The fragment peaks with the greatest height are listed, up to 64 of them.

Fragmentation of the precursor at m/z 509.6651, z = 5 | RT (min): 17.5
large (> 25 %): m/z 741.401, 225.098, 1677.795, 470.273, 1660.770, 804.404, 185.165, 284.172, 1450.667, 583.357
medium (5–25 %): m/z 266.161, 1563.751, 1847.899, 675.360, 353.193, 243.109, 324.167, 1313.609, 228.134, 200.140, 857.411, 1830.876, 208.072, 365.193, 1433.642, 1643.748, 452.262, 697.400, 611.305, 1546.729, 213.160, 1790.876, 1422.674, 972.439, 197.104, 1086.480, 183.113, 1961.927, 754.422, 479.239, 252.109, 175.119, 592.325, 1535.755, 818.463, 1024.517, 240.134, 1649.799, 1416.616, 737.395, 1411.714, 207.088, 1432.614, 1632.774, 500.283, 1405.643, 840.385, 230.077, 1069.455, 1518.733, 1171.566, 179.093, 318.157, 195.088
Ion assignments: y2 = 284.172, y4 = 470.273, y5 = 583.357, y6 = 697.400, y7 = 754.422, b4 = 500.283, b7 = 857.411, b8 = 972.439, b9 = 1086.480, b11 = 1313.609, b12 = 1450.667, b13 = 1563.751, b14 = 1677.795, b15 = 1790.876, b16 = 1847.899, b17 = 1961.927, y2-H2O = 266.161, y3-H2O = 353.193, y4-H2O = 452.262, y7-NH3 = 737.395, b7-NH3 = 840.385, b9-NH3 = 1069.455, b12-NH3 = 1433.642, b13-NH3 = 1546.729, b14-NH3 = 1660.770, b16-NH3 = 1830.876, a12 = 1422.674, a13 = 1535.755, a14 = 1649.799, int. LV-CO = 185.165, int. SH-CO = 197.104, int. NL-CO = 200.140, int. SH-H2O = 207.088, int. LV = 213.160, int. SH = 225.098, int. NL = 228.134, int. ND = 230.077, int. QN = 243.109, int. NH = 252.109, int. VSH = 324.167, int. LNH = 365.193, int. NLNH = 479.239
Best match: KKNEQNDDNLNHLNLGNLVSHK
Certainty: 99%
Next best: none
Formula: C106H174N36O37
Precursor mass error: +2.0 ppm
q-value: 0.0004
From protein: Exoribonuclease, putative (PF3D7_1337300, A0A5K1K8K9)
Residues whose order the peaks leave open: K1-E4, Q5-D7, L10-N11, V19-S20, H21-K22

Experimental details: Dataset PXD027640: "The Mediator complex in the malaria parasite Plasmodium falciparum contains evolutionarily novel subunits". The analysed material came from Plasmodium falciparum 3D7. Co-immunoprecipitation of HA-tagged PfMed31 from P. falciparum 3D7 parasites; bound proteins analysed by LC-MS/MS on a Q Exactive. Proteins were digested with trypsin. MS instrument: Q Exactive.